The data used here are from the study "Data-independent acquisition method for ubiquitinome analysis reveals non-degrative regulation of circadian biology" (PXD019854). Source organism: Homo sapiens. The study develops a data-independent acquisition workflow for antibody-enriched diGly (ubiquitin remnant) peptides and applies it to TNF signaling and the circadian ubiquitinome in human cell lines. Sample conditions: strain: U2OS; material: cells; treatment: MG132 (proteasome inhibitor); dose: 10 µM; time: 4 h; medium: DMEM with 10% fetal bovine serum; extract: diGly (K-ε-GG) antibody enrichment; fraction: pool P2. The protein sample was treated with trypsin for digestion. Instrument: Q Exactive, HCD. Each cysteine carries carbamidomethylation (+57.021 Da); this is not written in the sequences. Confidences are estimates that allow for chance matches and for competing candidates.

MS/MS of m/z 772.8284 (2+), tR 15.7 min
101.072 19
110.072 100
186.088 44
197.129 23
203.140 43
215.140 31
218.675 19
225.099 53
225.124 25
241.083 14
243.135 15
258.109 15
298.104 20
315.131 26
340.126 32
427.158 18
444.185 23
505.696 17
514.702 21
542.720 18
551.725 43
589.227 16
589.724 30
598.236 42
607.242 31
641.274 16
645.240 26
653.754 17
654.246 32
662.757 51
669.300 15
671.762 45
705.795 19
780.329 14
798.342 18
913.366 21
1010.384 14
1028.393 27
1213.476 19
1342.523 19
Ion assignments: 203.140 = y2 +IA, 225.099 = b2 +HS, 340.126 = b3 +D, 427.158 = b4 +S, 669.300 = b5 +K[GG], 798.342 = b6 +E, 913.366 = b7 +D, 1028.393 = b8 +D, 514.702 = b8++, 1213.476 = b10 +GQ, 607.242 = b10++, 1342.523 = b11 +E, 671.762 = b11++, 780.329 = b6-H2O, 1010.384 = b8-H2O, 505.696 = b8-H2O++, 598.236 = b10-H2O++, 662.757 = b11-H2O++, 186.088 = int. GQ, 215.140 = int. EI-CO, 225.124 = int. EI-H2O, 243.135 = int. EI, 258.109 = int. QE, 315.131 = int. GQE, 101.072 = Q immonium, 110.072 = H immonium
Best match: HSDSK[GG]EDDGQEIA (confidence 99%)
PTMs: a diglycine remnant of ubiquitin on K5
Error: +2.3 ppm
Bonds covered: 9 of 12
Species: Homo sapiens
Precursor neutral mass: 1543.642 Da
Residues the ladder does not order: H1-S2, G9-Q10, I12-A13